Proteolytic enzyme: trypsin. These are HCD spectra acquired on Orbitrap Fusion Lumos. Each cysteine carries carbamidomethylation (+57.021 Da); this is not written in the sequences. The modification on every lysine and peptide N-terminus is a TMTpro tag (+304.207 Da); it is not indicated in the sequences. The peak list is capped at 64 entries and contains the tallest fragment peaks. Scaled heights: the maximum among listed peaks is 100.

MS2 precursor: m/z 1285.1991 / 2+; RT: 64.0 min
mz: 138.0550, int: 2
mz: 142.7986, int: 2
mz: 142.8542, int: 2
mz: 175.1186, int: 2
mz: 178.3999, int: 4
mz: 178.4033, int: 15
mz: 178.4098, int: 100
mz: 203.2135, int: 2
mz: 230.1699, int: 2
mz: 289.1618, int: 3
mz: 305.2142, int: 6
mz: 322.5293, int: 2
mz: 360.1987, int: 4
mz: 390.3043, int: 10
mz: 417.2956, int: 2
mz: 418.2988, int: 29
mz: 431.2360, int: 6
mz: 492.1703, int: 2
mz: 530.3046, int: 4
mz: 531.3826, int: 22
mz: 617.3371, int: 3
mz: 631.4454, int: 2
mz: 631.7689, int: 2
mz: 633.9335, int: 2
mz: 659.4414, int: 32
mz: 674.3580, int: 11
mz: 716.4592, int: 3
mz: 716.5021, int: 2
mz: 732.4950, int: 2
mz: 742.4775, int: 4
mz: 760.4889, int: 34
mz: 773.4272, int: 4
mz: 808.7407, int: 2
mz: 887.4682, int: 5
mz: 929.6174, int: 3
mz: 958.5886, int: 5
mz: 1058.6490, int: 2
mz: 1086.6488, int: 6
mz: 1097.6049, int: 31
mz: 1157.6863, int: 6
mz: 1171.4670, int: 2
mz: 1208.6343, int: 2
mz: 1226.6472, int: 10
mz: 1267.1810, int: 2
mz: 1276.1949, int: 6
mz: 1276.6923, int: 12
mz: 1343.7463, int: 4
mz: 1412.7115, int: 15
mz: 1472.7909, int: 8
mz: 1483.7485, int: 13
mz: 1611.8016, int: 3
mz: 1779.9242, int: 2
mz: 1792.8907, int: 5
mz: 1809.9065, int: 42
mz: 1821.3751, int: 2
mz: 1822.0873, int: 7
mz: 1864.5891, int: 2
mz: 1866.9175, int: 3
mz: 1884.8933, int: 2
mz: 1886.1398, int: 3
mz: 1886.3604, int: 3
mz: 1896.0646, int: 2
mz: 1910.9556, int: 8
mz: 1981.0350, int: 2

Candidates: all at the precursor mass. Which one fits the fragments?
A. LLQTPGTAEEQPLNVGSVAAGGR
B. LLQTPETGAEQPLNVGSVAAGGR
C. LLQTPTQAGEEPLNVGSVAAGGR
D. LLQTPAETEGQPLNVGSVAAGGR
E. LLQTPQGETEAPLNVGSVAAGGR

It is C, LLQTPTQAGEEPLNVGSVAAGGR. The counts of b and y ions that match are 20 for A, 18 for B, 25 for C, 18 for D and 18 for E.

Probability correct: 0.99
Peak annotations:
ion	m/z
y(1)	175.1186
y(3)	289.1618
tag ion	305.2142
y(4)	360.1987
a(1)	390.3043
b(1)	418.2988
y(5)	431.2360
y(6)	530.3046
b(2)	531.3826
y(7)	617.3371
a(3)	631.4454
b(3)	659.4414
y(8)	674.3580
a(4)	732.4950
b(4)-18	742.4775
b(4)	760.4889
y(9)	773.4272
y(10)	887.4682
b(6)	958.5886
a(7)	1058.6490
b(7)	1086.6488
y(12)	1097.6049
b(8)	1157.6863
y(13)-18	1208.6343
y(13)	1226.6472
precursor-18(2+)	1276.1949
precursor-17(2+)	1276.6923
b(10)	1343.7463
y(15)	1412.7115
b(11)	1472.7909
y(16)	1483.7485
y(17)	1611.8016
y(19)-17	1792.8907
y(19)	1809.9065
y(20)	1910.9556